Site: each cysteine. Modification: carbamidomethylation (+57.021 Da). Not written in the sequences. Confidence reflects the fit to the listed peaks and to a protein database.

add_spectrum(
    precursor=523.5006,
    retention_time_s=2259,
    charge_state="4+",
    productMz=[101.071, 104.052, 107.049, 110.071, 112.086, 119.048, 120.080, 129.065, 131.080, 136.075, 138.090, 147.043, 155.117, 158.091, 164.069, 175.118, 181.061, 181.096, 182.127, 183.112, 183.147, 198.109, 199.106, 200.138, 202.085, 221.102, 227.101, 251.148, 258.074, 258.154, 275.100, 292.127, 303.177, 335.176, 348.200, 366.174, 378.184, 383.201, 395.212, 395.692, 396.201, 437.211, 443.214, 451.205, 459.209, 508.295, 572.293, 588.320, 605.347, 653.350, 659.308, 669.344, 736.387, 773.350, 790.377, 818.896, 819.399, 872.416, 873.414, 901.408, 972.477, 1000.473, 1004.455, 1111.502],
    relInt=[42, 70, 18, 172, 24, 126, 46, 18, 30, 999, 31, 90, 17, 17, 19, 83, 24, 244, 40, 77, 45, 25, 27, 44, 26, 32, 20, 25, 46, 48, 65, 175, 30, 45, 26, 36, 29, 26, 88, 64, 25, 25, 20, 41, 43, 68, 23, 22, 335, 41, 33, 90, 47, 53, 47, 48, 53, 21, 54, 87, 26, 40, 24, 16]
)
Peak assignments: imm Y 136.075, y5-CH4SO 605.347, b2 292.127, imm H 110.071, y5 669.344, y3-CH4SO 395.212, y1 175.118, imm M 104.052, y4-CH4SO 508.295, b2-NH3 275.100, y2-CH4SO 258.154, y6-CH4SO 736.387, imm F 120.080, y5 2+ 335.176, y3 459.209, imm Q 101.071, internal PERFE 659.308, y5-CH4SO 2+ 303.177, internal PE-CO 199.106, internal PLH 348.200, internal PER 383.201, internal LH 251.148, imm R-NH3 112.086, y4 572.293, internal PE 227.101, y1-NH3 158.091
Top candidate: YQVPERFEGGQMPLHM[+15.9949]R (good)
Modifications: oxidation on M16
Calculated mass: 2089.9826 Da
Share of listed intensity explained: 61%
From protein: Large ribosomal subunit protein uL15 (rplO, P46787)
Position in protein: 47-63
Protein's organism: Streptomyces coelicolor

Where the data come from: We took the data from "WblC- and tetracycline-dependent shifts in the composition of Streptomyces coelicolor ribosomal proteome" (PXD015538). The sample was prepared from Streptomyces coelicolor A3(2). Recorded for this sample: strain: A3(2); material: 70S ribosome fraction; genotype: wild type; treatment: untreated. The digesting enzyme was trypsin. Instrument = Q Exactive; fragmentation = HCD.